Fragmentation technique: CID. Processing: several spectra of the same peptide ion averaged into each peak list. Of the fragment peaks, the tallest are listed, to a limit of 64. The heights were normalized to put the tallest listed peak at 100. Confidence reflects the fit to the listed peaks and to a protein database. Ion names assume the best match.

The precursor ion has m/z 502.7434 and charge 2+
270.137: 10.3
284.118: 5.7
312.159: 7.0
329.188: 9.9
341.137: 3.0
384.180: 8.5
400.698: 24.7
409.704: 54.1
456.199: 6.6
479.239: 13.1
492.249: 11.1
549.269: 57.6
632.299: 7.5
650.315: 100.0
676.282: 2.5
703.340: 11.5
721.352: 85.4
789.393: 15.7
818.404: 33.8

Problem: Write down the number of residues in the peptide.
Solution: 10 residues in total.

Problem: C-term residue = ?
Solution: R, arginine.

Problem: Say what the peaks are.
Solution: PAT internal (270.14), b3 (284.12), y3-NH3 (312.16), y3 (329.19), y8-H2O++ (400.70), y8++ (409.70), b5 (456.20), y4 (492.25), y5 (549.27), y6-H2O (632.30), y6 (650.32), b7 (676.28), y7-H2O (703.34), y7 (721.35), y8 (818.40)

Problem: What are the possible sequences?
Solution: ADPATGYPGR, high

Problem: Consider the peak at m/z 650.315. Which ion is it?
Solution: Identity of m/z 650.315: y6 - the last 6 residues (TGYPGR), charge 1+.